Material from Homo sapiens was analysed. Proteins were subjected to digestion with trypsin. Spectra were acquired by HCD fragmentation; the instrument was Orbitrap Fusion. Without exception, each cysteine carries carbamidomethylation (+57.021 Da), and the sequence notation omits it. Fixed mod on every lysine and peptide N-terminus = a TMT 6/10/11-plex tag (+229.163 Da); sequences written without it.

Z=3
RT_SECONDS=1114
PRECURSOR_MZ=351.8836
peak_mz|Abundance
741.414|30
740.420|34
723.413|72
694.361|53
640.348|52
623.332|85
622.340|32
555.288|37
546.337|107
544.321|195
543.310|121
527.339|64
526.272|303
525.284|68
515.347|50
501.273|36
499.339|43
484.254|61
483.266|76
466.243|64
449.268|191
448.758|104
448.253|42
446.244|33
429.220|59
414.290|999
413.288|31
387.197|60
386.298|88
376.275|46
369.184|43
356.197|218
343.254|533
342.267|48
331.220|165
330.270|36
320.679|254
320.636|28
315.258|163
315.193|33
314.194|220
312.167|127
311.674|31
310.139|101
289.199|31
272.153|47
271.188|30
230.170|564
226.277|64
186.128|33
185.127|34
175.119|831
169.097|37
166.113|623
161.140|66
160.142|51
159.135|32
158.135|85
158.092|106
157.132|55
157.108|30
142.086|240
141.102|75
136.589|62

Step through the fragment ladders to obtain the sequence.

With m/z 351.8836 and charge 3+, the precursor has a neutral mass of 1052.629 Da.

y ladder (C-terminus first), start = water + proton (19.018):
y1 175.119: +156.101 = R
y2 331.220: +156.101 = R
y3 446.244: +115.024 = D
y5 640.348: +194.104 = possibly P + P
From the final y ion to the whole peptide (MH+): 413.29 = a gap that may be A + L/I, after taking off the terminal +229.16 (this step gives no order)

Stepping through the b ions from the N-terminus, beginning from a proton (1.007):
b1 343.254: +342.247 = L/I with the terminal +229.16
b2 414.290: +71.036 = A

These singly charged ions give only part of the sequence: LA[194.104 Da]DRR. Read L as L or I.

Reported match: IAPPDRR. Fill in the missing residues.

Gap 194.104 -> PP (194.106)
Its calculated mass is 1052.629 Da, and the precursor gives 1052.629.

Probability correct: 99%
Peaks accounted for:
141.102	int(AP-CO)
157.108	y_1-H2O
158.092	y_1-NH3
166.113	y_2++
169.097	int(AP)
175.119	y_1
230.170	intact tag
272.153	y_4++
310.139	int(PPD)
311.674	y_5-H2O++
312.167	y_5-NH3++
314.194	y_2-NH3
315.258	a_1
320.679	y_5++
331.220	y_2
343.254	b_1
356.197	y_6++
369.184	int(PDR)
386.298	a_2
414.290	b_2
429.220	y_3-NH3
446.244	y_3
466.243	int(PPDR)
525.284	y_4-H2O
526.272	y_4-NH3
622.340	y_5-H2O
640.348	y_5
694.361	y_6-NH3